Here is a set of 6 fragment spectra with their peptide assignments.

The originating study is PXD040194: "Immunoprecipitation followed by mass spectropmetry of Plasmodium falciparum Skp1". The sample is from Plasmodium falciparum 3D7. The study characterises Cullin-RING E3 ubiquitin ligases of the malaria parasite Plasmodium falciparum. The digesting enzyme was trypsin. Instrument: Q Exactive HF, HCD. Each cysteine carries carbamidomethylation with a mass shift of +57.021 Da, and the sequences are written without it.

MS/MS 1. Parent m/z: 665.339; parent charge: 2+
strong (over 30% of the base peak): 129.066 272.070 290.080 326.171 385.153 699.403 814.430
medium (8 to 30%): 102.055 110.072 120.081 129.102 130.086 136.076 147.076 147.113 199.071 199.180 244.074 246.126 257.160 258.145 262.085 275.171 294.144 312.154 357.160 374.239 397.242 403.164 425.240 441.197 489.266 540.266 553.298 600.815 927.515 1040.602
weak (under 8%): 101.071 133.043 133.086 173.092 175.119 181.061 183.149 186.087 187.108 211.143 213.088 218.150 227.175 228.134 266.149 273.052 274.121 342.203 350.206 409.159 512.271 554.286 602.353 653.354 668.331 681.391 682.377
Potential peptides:
1. ECLIDPLDVQK, probability 0.99
Calculated mass: 1328.6646 Da | From protein: Surface protein P113 (P113, Q8ILP3) | Organism: Plasmodium falciparum
Annotated peaks: Imm-Q = 101.071 | a1 = 102.055 | y1-H2O = 129.102 | y1-NH3 = 130.086 | Imm-C(cam) = 133.043 | y1 = 147.113 | int(PL-CO) = 183.149 | int(LI-CO) = 199.180 | int(PL) = 211.143 | int(DP) = 213.088 | int(LI) = 227.175 | int(VQ) = 228.134 | int(CL-CO) = 246.126 | y2-H2O = 257.160 | y2-NH3 = 258.145 | a2 = 262.085 | b2-H2O = 272.070 | int(CL) = 274.121 | y2 = 275.171 | b2 = 290.080 | int(IDP) = 326.171 | int(LID) = 342.203 | y6 2+ = 350.206 | y3 = 374.239 | b3-H2O = 385.153 | b3 = 403.164 | int(PLDV) = 425.240 | int(DPLD) = 441.197 | y4 = 489.266 | int(PLDVQ) = 553.298 | y10 2+ = 600.815 | y5 = 602.353 | y6-H2O = 681.391 | y6-NH3 = 682.377 | y6 = 699.403 | y7 = 814.430 | y8 = 927.515 | y9 = 1040.602

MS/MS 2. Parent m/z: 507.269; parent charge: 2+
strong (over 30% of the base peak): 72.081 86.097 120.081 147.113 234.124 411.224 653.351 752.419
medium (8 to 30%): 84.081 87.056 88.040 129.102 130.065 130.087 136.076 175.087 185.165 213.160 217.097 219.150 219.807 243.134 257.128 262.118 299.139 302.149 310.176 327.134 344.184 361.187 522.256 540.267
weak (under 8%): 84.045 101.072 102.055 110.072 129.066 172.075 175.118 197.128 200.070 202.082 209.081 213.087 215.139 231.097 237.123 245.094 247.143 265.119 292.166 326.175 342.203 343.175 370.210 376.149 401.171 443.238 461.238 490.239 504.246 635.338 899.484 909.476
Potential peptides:
1. NFVLETYK, probability 0.99
Calculated mass: 1012.5229 Da | From protein: Thioredoxin-related protein, putative (PF3D7_1352500, Q8IDH5) | Organism: Plasmodium falciparum
Annotated peaks: Imm-V = 72.081 | Imm-E-H2O = 84.045 | Imm-K-NH3 = 84.081 | Imm-L/I = 86.097 | a1 = 87.056 | Imm-E = 102.055 | Imm-F = 120.081 | y1-H2O = 129.102 | y1-NH3 = 130.087 | Imm-Y = 136.076 | y1 = 147.113 | int(VL-CO) = 185.165 | int(ET-H2O) = 213.087 | int(VL) = 213.160 | int(LE-CO) = 215.139 | int(FV-CO) = 219.150 | int(ET) = 231.097 | a2 = 234.124 | int(TY-CO) = 237.123 | int(LE) = 243.134 | b2-NH3 = 245.094 | int(FV) = 247.143 | b2 = 262.118 | int(TY) = 265.119 | y2-H2O = 292.166 | y2 = 310.176 | int(VLE) = 342.203 | b3-H2O = 343.175 | int(LET) = 344.184 | b3 = 361.187 | y3 = 411.224 | y4-H2O = 522.256 | y4 = 540.267 | y5-H2O = 635.338 | y5 = 653.351 | y6 = 752.419 | y7 = 899.484

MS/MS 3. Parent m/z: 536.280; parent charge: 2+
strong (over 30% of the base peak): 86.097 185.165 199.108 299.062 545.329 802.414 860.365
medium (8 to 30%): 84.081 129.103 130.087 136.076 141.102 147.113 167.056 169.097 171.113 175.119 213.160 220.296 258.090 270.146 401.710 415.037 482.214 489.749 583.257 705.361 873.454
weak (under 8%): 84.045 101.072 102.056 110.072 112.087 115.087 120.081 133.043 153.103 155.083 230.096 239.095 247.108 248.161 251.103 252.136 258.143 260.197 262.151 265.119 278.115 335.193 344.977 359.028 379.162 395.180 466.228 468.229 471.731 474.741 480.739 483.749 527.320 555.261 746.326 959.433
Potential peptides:
1. TPAPCPLSTK, probability 0.99
Calculated mass: 1070.5430 Da | From protein: 60S ribosomal protein L7a (PF3D7_1424400, Q8ILL2) | Organism: Plasmodium falciparum
Annotated peaks: Imm-K-NH3 = 84.081 | Imm-L/I = 86.097 | y1-H2O = 129.103 | y1-NH3 = 130.087 | Imm-C(cam) = 133.043 | int(PA-CO) = 141.102 | y1 = 147.113 | int(PA) = 169.097 | a2 = 171.113 | b2 = 199.108 | int(PC-CO) = 230.096 | y2 = 248.161 | b3-H2O = 252.136 | int(PC) = 258.090 | b3 = 270.146 | y3 = 335.193 | y7 2+ = 401.710 | int(PCPL) = 468.229 | y5-H2O = 527.320 | y5 = 545.329 | int(PCPLS) = 555.261 | y6 = 705.361 | y7 = 802.414 | y8 = 873.454

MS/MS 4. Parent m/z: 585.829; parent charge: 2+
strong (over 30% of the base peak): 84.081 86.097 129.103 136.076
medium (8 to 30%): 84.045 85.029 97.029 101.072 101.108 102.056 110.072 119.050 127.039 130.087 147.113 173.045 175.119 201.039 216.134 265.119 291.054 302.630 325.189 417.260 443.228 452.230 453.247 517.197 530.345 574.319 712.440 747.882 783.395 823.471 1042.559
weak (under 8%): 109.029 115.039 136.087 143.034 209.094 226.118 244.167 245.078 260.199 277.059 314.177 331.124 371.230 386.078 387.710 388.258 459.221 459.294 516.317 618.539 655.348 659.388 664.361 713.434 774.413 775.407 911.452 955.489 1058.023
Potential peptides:
1. KSDQPVQQLK, probability 0.99
Calculated mass: 1169.6404 Da | From protein: Pyrroline-5-carboxylate reductase, putative (PF3D7_1357900, Q8IDC6) | Organism: Plasmodium falciparum
Annotated peaks: Imm-Q-NH3 = 84.045 | Imm-K-NH3 = 84.081 | Imm-L/I = 86.097 | Imm-Q = 101.072 | a1 = 101.108 | y1-H2O = 129.103 | y1-NH3 = 130.087 | y1 = 147.113 | b2 = 216.134 | y2 = 260.199 | int(QPV) = 325.189 | int(SDQ) = 331.124 | y3-NH3 = 371.230 | y3 = 388.258 | int(QPVQ) = 453.247 | b4 = 459.221 | y4 = 516.317 | b6 = 655.348 | y6 = 712.440 | b7 = 783.395 | y7-NH3 = 823.471 | b8 = 911.452 | y9 = 1042.559

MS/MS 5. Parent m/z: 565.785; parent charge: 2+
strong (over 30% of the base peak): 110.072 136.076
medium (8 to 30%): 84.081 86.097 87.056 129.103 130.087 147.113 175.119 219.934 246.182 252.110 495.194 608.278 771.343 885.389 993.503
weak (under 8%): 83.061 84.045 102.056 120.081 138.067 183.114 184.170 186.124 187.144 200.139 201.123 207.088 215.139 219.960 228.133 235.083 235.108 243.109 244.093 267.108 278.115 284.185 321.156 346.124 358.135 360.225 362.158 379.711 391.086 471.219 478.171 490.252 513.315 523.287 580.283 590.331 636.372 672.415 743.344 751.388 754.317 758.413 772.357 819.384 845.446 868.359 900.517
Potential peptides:
1. HNQDLYNVK, probability 0.99
Calculated mass: 1129.5516 Da
Annotated peaks: Imm-Q-NH3 = 84.045 | Imm-K-NH3 = 84.081 | Imm-L/I = 86.097 | Imm-N = 87.056 | Imm-H = 110.072 | y1-H2O = 129.103 | y1-NH3 = 130.087 | Imm-Y = 136.076 | y1 = 147.113 | b2-NH3 = 235.083 | int(NQ) = 243.109 | int(QD) = 244.093 | y2 = 246.182 | b2 = 252.110 | int(YN) = 278.115 | int(NQD) = 358.135 | y3 = 360.225 | b3-H2O = 362.158 | int(NQDL) = 471.219 | b4-NH3 = 478.171 | b4 = 495.194 | y4 = 523.287 | a5 = 580.283 | b5 = 608.278 | y5 = 636.372 | a6 = 743.344 | b6-NH3 = 754.317 | b6 = 771.343 | b7-NH3 = 868.359 | b7 = 885.389 | y8 = 993.503

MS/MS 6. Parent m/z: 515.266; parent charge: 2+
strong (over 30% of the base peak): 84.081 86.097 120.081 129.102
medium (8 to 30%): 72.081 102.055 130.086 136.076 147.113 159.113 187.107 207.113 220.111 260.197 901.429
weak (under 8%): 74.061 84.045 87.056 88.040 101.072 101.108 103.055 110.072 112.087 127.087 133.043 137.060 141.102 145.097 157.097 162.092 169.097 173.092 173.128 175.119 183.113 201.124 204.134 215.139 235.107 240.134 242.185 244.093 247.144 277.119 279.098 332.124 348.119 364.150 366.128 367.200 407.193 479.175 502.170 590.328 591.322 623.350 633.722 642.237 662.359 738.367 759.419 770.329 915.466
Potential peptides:
1. KYDSFEIK, probability 0.99
Calculated mass: 1028.5179 Da | From protein: Surface protein P113 (P113, Q8ILP3) | Organism: Plasmodium falciparum
Annotated peaks: Imm-E-H2O = 84.045 | Imm-K-NH3 = 84.081 | Imm-L/I = 86.097 | Imm-D = 88.040 | a1 = 101.108 | Imm-E = 102.055 | Imm-F = 120.081 | y1-H2O = 129.102 | y1-NH3 = 130.086 | Imm-Y = 136.076 | y1 = 147.113 | y2-H2O = 242.185 | y2 = 260.197 | int(YDS-H2O) = 348.119 | int(SFE) = 364.150 | int(YDS) = 366.128 | b3 = 407.193 | int(DSFE) = 479.175 | y6 = 738.367 | b6 = 770.329 | y7 = 901.429